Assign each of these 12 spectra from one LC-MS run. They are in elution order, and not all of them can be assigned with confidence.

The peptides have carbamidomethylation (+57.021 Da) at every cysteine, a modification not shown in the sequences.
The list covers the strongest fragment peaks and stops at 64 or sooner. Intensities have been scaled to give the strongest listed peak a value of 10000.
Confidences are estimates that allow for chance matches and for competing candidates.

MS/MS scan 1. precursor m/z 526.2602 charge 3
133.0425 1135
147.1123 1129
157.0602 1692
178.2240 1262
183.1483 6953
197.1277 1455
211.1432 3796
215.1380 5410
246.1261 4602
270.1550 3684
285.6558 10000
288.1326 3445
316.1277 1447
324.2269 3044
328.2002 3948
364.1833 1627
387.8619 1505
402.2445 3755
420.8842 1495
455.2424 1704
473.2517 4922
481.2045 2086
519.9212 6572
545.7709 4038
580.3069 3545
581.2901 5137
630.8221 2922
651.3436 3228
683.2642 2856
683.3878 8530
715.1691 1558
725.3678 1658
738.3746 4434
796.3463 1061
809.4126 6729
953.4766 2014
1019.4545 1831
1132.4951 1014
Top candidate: EWVAHDLADHGAVR at M+1
Probability correct: 99%
Theoretical neutral mass: 1574.7590 Da | Intensity explained: 34% | Source protein: DUF5313 domain-containing protein (MSMEG_0537, A0QPW0) | Position in protein: 30-43 | Order taken from the database: E1-W2, D6-L7, A8-D9, G11-R14
Fragment assignments:
133.0425 1135 (?)
147.1123 1129 (?)
157.0602 1692 (?)
178.2240 1262 (?)
183.1483 6953 (?)
197.1277 1455 (?)
211.1432 3796 (?)
215.1380 5410 (?)
246.1261 4602 (?)
270.1550 3684 (y5++)
285.6558 10000 (?)
288.1326 3445 (a2)
316.1277 1447 (b2)
324.2269 3044 (?)
328.2002 3948 (y3-NH3)
364.1833 1627 (?)
387.8619 1505 (y11+++)
402.2445 3755 (y4)
420.8842 1495 (y12+++)
455.2424 1704 (?)
473.2517 4922 (?)
481.2045 2086 (?)
519.9212 6572 (precursor-H2O+++)
545.7709 4038 (y10++)
580.3069 3545 (?)
581.2901 5137 (y11++)
630.8221 2922 (y12++)
651.3436 3228 (?)
683.2642 2856 (?)
683.3878 8530 (?)
715.1691 1558 (?)
725.3678 1658 (y7)
738.3746 4434 (?)
796.3463 1061 (?)
809.4126 6729 (?)
953.4766 2014 (y9)
1019.4545 1831 (b9-H2O)
1132.4951 1014 (?)

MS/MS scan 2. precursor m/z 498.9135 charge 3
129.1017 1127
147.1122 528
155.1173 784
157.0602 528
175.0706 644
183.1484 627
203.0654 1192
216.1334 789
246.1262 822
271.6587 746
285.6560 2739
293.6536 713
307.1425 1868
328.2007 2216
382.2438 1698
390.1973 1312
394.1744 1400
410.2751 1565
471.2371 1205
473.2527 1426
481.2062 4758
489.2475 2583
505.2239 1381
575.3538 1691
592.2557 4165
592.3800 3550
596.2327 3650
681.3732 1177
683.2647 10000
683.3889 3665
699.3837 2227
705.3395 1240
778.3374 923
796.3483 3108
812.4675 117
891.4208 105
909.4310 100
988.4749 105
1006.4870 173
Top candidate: no peptide assigned

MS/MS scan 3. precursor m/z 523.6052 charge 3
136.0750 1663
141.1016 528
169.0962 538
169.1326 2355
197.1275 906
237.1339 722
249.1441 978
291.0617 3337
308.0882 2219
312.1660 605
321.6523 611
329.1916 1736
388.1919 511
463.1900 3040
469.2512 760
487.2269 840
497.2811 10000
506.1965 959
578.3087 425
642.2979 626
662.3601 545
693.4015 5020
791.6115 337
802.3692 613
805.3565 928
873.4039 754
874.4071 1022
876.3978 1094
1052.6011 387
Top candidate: VHSAGW(+3.99)YAPVPAPGR
Probability correct: 85%
Other candidates: another sequence or form (confidence 15%)
Theoretical neutral mass: 1567.7896 Da | Intensity explained: 66% | Source protein: Galactofuranosyltransferase GlfT2 (glfT2, A0R628) | Position in protein: 156-170 | Order taken from the database: V1-H2, S3-W6, P11-A12, P13-R15
Fragment assignments:
136.0750 1663 (Y immonium)
141.1016 528 (int AP-CO)
169.0962 538 (int AP)
169.1326 2355 (int PV-CO)
197.1275 906 (int PV)
237.1339 722 (b2)
249.1441 978 (y5++)
291.0617 3337 (?)
308.0882 2219 (?)
312.1660 605 (y3-NH3)
321.6523 611 (b6++)
329.1916 1736 (y3)
388.1919 511 (?)
463.1900 3040 (?)
469.2512 760 (?)
487.2269 840 (b9++)
497.2811 10000 (y5)
506.1965 959 (?)
578.3087 425 (?)
642.2979 626 (b6)
662.3601 545 (?)
693.4015 5020 (y7)
791.6115 337 (?)
802.3692 613 (?)
805.3565 928 (b7)
873.4039 754 (?)
874.4071 1022 (?)
876.3978 1094 (b8)
1052.6011 387 (?)

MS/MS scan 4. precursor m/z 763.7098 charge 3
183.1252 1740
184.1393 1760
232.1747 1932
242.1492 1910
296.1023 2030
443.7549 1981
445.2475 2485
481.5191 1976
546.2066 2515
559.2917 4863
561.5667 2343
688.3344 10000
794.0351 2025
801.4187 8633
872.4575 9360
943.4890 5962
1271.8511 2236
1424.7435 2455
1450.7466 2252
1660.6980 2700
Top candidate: TLQELQASGSSDQAAIENAQAR at M+1
Probability correct: 90%
Theoretical neutral mass: 2287.1040 Da | Intensity explained: 61% | Source protein: DUF881 domain-containing protein (MSMEI_3563, I7GA55) | Position in protein: 111-132 | Order taken from the database: T1-Q13, A19-R22
Fragment assignments:
183.1252 1740 (?)
184.1393 1760 (?)
232.1747 1932 (?)
242.1492 1910 (int LQ)
296.1023 2030 (?)
443.7549 1981 (?)
445.2475 2485 (y4)
481.5191 1976 (?)
546.2066 2515 (?)
559.2917 4863 (y5)
561.5667 2343 (?)
688.3344 10000 (y6)
794.0351 2025 (?)
801.4187 8633 (y7)
872.4575 9360 (y8)
943.4890 5962 (y9)
1271.8511 2236 (?)
1424.7435 2455 (?)
1450.7466 2252 (?)
1660.6980 2700 (?)

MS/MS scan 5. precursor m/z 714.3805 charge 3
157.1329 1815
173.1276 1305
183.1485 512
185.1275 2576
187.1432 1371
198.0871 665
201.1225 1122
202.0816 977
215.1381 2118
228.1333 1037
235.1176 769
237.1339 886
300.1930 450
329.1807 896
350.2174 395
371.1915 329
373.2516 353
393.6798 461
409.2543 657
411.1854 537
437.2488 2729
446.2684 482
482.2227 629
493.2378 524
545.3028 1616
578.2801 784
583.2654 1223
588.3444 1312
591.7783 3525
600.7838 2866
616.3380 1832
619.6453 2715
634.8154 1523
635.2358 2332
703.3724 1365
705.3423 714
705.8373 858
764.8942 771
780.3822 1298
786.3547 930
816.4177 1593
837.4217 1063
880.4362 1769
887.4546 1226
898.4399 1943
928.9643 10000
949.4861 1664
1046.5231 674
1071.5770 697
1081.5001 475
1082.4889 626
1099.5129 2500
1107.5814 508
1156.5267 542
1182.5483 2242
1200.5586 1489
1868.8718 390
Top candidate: ALVPSLCGRDPASLDAAGLTR at M+1
Probability correct: 90%
Theoretical neutral mass: 2139.1106 Da | Intensity explained: 31% | Source protein: Cobalamin biosynthesis protein CobD (cobD, A0R0A0) | Position in protein: 112-132 | Order taken from the database: A1-L2, S5-L6, C7-D10, P11-L14, G18-R21
Fragment assignments:
157.1329 1815 (a2)
173.1276 1305 (?)
183.1485 512 (?)
185.1275 2576 (b2)
187.1432 1371 (?)
198.0871 665 (?)
201.1225 1122 (?)
202.0816 977 (?)
215.1381 2118 (?)
228.1333 1037 (?)
235.1176 769 (?)
237.1339 886 (?)
300.1930 450 (?)
329.1807 896 (?)
350.2174 395 (?)
371.1915 329 (int LDAA)
373.2516 353 (?)
393.6798 461 (?)
409.2543 657 (?)
411.1854 537 (?)
437.2488 2729 (?)
446.2684 482 (y4)
482.2227 629 (?)
493.2378 524 (?)
545.3028 1616 (?)
578.2801 784 (?)
583.2654 1223 (?)
588.3444 1312 (y6)
591.7783 3525 (?)
600.7838 2866 (?)
616.3380 1832 (?)
619.6453 2715 (y18+++)
634.8154 1523 (?)
635.2358 2332 (?)
703.3724 1365 (y7)
705.3423 714 (?)
705.8373 858 (?)
764.8942 771 (?)
780.3822 1298 (y15++)
786.3547 930 (?)
816.4177 1593 (?)
837.4217 1063 (?)
880.4362 1769 (y17++)
887.4546 1226 (?)
898.4399 1943 (?)
928.9643 10000 (y18++)
949.4861 1664 (?)
1046.5231 674 (?)
1071.5770 697 (y11)
1081.5001 475 (?)
1082.4889 626 (?)
1099.5129 2500 (?)
1107.5814 508 (?)
1156.5267 542 (?)
1182.5483 2242 (?)
1200.5586 1489 (?)
1868.8718 390 (?)

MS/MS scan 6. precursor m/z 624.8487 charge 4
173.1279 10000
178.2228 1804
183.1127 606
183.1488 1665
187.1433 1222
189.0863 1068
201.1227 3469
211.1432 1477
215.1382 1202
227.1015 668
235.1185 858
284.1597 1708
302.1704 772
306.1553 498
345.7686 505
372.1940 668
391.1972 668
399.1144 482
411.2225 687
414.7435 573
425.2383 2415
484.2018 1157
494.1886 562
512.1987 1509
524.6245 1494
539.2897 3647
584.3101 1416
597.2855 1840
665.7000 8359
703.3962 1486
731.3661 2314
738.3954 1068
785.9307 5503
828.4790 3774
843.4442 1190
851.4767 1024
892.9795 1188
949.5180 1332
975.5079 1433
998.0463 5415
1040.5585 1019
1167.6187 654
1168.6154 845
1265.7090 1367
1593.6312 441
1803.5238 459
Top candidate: TVTSIPLVDPHAPKPDPSIGDLVK
Probability correct: 90%
Theoretical neutral mass: 2495.3635 Da | Intensity explained: 67% | Source protein: Conserved transmembrane protein (MSMEI_6022, I7GG68) | Position in protein: 13-36 | Order taken from the database: T1-V2, P10-A12, P13-K14, P15-D16, P17-K24
Fragment assignments:
173.1279 10000 (a2)
178.2228 1804 (?)
183.1127 606 (b2-H2O)
183.1488 1665 (int IP-CO)
187.1433 1222 (?)
189.0863 1068 (int TS)
201.1227 3469 (b2)
211.1432 1477 (int IP)
215.1382 1202 (?)
227.1015 668 (?)
235.1185 858 (int PH)
284.1597 1708 (b3-H2O)
302.1704 772 (b3)
306.1553 498 (int PHA)
345.7686 505 (?)
372.1940 668 (?)
391.1972 668 (?)
399.1144 482 (?)
411.2225 687 (?)
414.7435 573 (y8++)
425.2383 2415 (int PLVD)
484.2018 1157 (?)
494.1886 562 (?)
512.1987 1509 (?)
524.6245 1494 (?)
539.2897 3647 (?)
584.3101 1416 (?)
597.2855 1840 (?)
665.7000 8359 (y19+++)
703.3962 1486 (y20+++)
731.3661 2314 (?)
738.3954 1068 (?)
785.9307 5503 (y15++)
828.4790 3774 (y8)
843.4442 1190 (y16++)
851.4767 1024 (?)
892.9795 1188 (y17++)
949.5180 1332 (y18++)
975.5079 1433 (?)
998.0463 5415 (y19++)
1040.5585 1019 (y10)
1167.6187 654 (?)
1168.6154 845 (?)
1265.7090 1367 (y12)
1593.6312 441 (?)
1803.5238 459 (?)

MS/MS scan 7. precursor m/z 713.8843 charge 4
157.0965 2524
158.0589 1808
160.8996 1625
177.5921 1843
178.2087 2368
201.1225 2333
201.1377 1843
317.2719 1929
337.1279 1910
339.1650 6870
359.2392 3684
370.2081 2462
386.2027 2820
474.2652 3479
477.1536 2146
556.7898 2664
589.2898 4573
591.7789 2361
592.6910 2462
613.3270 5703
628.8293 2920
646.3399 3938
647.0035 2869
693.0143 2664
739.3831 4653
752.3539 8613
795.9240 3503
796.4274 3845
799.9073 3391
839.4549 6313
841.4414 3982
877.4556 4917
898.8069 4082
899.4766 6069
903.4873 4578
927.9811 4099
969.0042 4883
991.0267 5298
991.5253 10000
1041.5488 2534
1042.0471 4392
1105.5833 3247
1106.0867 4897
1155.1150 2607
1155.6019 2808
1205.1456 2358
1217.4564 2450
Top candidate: GVGTQVVQTPVHRPVELTSLYDDLAR at M+2
Probability correct: 90%
Theoretical neutral mass: 2849.5036 Da | Intensity explained: 36% | Source protein: GntR-family transcriptional regulator (MSMEI_4541, I7FHZ3) | Position in protein: 75-100 | Order taken from the database: G1-V2, G3-V6, P10-L20, L24-R26
Fragment assignments:
157.0965 2524 (b2)
158.0589 1808 (?)
160.8996 1625 (?)
177.5921 1843 (?)
178.2087 2368 (?)
201.1225 2333 (?)
201.1377 1843 (?)
317.2719 1929 (?)
337.1279 1910 (?)
339.1650 6870 (?)
359.2392 3684 (y3)
370.2081 2462 (?)
386.2027 2820 (int VGTQ)
474.2652 3479 (y4)
477.1536 2146 (?)
556.7898 2664 (?)
589.2898 4573 (y5)
591.7789 2361 (?)
592.6910 2462 (?)
613.3270 5703 (?)
628.8293 2920 (?)
646.3399 3938 (?)
647.0035 2869 (?)
693.0143 2664 (?)
739.3831 4653 (?)
752.3539 8613 (y6)
795.9240 3503 (?)
796.4274 3845 (?)
799.9073 3391 (?)
839.4549 6313 (?)
841.4414 3982 (?)
877.4556 4917 (?)
898.8069 4082 (y24+++)
899.4766 6069 (?)
903.4873 4578 (?)
927.9811 4099 (?)
969.0042 4883 (?)
991.0267 5298 (y17++)
991.5253 10000 (y17++ iso1)
1041.5488 2534 (y18++)
1042.0471 4392 (y18++ iso1)
1105.5833 3247 (y19++)
1106.0867 4897 (y19++ iso1)
1155.1150 2607 (y20++)
1155.6019 2808 (?)
1205.1456 2358 (?)
1217.4564 2450 (?)

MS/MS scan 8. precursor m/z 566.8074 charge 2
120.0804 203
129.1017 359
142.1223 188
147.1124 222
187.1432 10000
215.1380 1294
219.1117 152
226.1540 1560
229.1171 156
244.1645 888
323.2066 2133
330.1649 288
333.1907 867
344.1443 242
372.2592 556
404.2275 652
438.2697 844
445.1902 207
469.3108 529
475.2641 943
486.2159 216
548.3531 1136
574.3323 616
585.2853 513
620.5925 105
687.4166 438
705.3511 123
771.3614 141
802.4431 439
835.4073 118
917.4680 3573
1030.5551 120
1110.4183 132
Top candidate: TIDDLVAAWK at M+1
Probability correct: 99%
Theoretical neutral mass: 1130.5972 Da | Intensity explained: 68% | Order taken from the database: none
Fragment assignments:
120.0804 203 (?)
129.1017 359 (y1-H2O)
142.1223 188 (?)
147.1124 222 (y1)
187.1432 10000 (a2)
215.1380 1294 (b2)
219.1117 152 (?)
226.1540 1560 (?)
229.1171 156 (int ID)
244.1645 888 (?)
323.2066 2133 (?)
330.1649 288 (b3)
333.1907 867 (y2)
344.1443 242 (int IDD)
372.2592 556 (?)
404.2275 652 (y3)
438.2697 844 (?)
445.1902 207 (b4)
469.3108 529 (?)
475.2641 943 (y4)
486.2159 216 (?)
548.3531 1136 (?)
574.3323 616 (y5)
585.2853 513 (?)
620.5925 105 (?)
687.4166 438 (y6)
705.3511 123 (?)
771.3614 141 (?)
802.4431 439 (y7)
835.4073 118 (?)
917.4680 3573 (y8)
1030.5551 120 (y9)
1110.4183 132 (?)

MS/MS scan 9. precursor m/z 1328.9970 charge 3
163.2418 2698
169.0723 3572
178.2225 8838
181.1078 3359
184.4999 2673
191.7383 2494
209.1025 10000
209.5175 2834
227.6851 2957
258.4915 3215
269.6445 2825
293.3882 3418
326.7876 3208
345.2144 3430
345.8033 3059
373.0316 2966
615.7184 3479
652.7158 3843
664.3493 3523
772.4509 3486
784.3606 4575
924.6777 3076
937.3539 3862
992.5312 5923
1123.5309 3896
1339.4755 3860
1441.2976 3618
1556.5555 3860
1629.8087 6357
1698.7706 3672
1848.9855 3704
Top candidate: HAAIEFDEPIPSATALHLPLDDPQEAPDGYPIKADTK at M+2
Probability correct: 60%
Other candidates: another sequence or form (confidence 40%)
Fragment assignments:
163.2418 2698 (?)
169.0723 3572 (?)
178.2225 8838 (?)
181.1078 3359 (a2)
184.4999 2673 (?)
191.7383 2494 (?)
209.1025 10000 (b2)
209.5175 2834 (?)
227.6851 2957 (?)
258.4915 3215 (?)
269.6445 2825 (?)
293.3882 3418 (?)
326.7876 3208 (?)
345.2144 3430 (?)
345.8033 3059 (?)
373.0316 2966 (?)
615.7184 3479 (?)
652.7158 3843 (?)
664.3493 3523 (?)
772.4509 3486 (y7)
784.3606 4575 (b7)
924.6777 3076 (?)
937.3539 3862 (?)
992.5312 5923 (y9)
1123.5309 3896 (b10)
1339.4755 3860 (?)
1441.2976 3618 (?)
1556.5555 3860 (?)
1629.8087 6357 (y15)
1698.7706 3672 (?)
1848.9855 3704 (?)

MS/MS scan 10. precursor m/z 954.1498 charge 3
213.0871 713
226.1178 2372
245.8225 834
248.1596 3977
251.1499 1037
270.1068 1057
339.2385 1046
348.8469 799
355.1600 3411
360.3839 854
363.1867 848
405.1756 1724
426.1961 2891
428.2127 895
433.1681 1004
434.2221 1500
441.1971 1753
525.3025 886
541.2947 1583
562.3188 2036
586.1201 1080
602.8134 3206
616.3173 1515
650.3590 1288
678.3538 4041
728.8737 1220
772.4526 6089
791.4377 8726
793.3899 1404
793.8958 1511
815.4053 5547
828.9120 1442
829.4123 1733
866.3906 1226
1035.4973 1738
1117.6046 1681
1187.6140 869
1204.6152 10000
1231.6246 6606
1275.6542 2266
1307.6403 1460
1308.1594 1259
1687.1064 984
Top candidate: PSATALHLPLDDPQEAPDGYPIKADTK
Probability correct: 99%
Theoretical neutral mass: 2859.4291 Da | Intensity explained: 87% | Source protein: LGFP repeat protein (MSMEG_2739, A0QVY4) | Position in protein: 749-775 | Order taken from the database: P1-A5, P9-D12, P13-Q14, P17-Y20, P21-I22, T26-K27
Fragment assignments:
213.0871 713 (int DP)
226.1178 2372 (int PQ)
245.8225 834 (?)
248.1596 3977 (y2)
251.1499 1037 (int LH)
270.1068 1057 (int PDG)
339.2385 1046 (int PIK)
348.8469 799 (?)
355.1600 3411 (int PQE)
360.3839 854 (?)
363.1867 848 (y3)
405.1756 1724 (?)
426.1961 2891 (int PQEA)
428.2127 895 (b5)
433.1681 1004 (int PDGY)
434.2221 1500 (y4)
441.1971 1753 (int PLDD)
525.3025 886 (int PIKAD)
541.2947 1583 (b6)
562.3188 2036 (y5)
586.1201 1080 (?)
602.8134 3206 (y11++)
616.3173 1515 (b12++)
650.3590 1288 (a7)
678.3538 4041 (b7)
728.8737 1220 (b14++)
772.4526 6089 (y7)
791.4377 8726 (b8)
793.3899 1404 (b15++)
793.8958 1511 (b15++ iso1)
815.4053 5547 (y15++)
828.9120 1442 (b16++)
829.4123 1733 (b16++ iso1)
866.3906 1226 (?)
1035.4973 1738 (y19++)
1117.6046 1681 (?)
1187.6140 869 (?)
1204.6152 10000 (y11)
1231.6246 6606 (b12)
1275.6542 2266 (y12)
1307.6403 1460 (?)
1308.1594 1259 (?)
1687.1064 984 (?)

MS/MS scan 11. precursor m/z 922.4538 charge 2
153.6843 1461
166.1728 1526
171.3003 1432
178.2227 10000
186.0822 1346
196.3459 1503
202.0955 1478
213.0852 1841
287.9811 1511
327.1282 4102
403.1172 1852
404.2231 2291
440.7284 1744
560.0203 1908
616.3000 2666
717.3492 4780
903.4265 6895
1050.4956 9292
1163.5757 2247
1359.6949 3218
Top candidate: SAPDNPVIFWTPDTGAR
Probability correct: 90%
Theoretical neutral mass: 1842.8901 Da | Intensity explained: 59% | Source protein: LGFP repeat protein (MSMEG_2739, A0QVY4) | Position in protein: 133-149 | Order taken from the database: S1-N5, P6-V7, P12-D13, T14-R17
Fragment assignments:
153.6843 1461 (?)
166.1728 1526 (?)
171.3003 1432 (?)
178.2227 10000 (?)
186.0822 1346 (?)
196.3459 1503 (?)
202.0955 1478 (?)
213.0852 1841 (int PD)
287.9811 1511 (?)
327.1282 4102 (int PDN)
403.1172 1852 (?)
404.2231 2291 (y4)
440.7284 1744 (?)
560.0203 1908 (?)
616.3000 2666 (y6)
717.3492 4780 (y7)
903.4265 6895 (y8)
1050.4956 9292 (y9)
1163.5757 2247 (y10)
1359.6949 3218 (y12)

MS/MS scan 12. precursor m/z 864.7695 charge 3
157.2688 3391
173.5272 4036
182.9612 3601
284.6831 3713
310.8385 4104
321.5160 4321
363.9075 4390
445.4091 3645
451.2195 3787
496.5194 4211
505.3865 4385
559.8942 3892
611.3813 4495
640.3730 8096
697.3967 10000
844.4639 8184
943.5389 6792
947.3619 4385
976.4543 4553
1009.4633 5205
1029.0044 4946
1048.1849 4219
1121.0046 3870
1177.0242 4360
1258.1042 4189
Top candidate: VDGLGHADIDDPVCALVFGPSAPLR at M+1
Probability correct: 60%
Other candidates: another sequence or form (confidence 40%)
Fragment assignments:
157.2688 3391 (?)
173.5272 4036 (?)
182.9612 3601 (?)
284.6831 3713 (?)
310.8385 4104 (?)
321.5160 4321 (?)
363.9075 4390 (?)
445.4091 3645 (?)
451.2195 3787 (?)
496.5194 4211 (?)
505.3865 4385 (?)
559.8942 3892 (?)
611.3813 4495 (?)
640.3730 8096 (y6)
697.3967 10000 (y7)
844.4639 8184 (y8)
943.5389 6792 (y9)
947.3619 4385 (?)
976.4543 4553 (b19++)
1009.4633 5205 (?)
1029.0044 4946 (?)
1048.1849 4219 (?)
1121.0046 3870 (?)
1177.0242 4360 (?)
1258.1042 4189 (?)

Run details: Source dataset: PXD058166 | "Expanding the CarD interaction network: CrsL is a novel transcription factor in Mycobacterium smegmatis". Origin (species): Mycolicibacterium smegmatis. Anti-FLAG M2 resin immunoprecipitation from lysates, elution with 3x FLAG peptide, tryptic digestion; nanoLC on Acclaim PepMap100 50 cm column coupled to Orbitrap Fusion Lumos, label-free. Recorded for this sample: material: cells; genotype: wild type (untagged); time: stationary phase (24 h); medium: Middlebrook 7H9 with 0.2% glycerol and 0.05% Tween 80; extract: anti-FLAG immunoprecipitation eluate. Digestion of the proteins employed trypsin. Acquired on Orbitrap Fusion Lumos with HCD.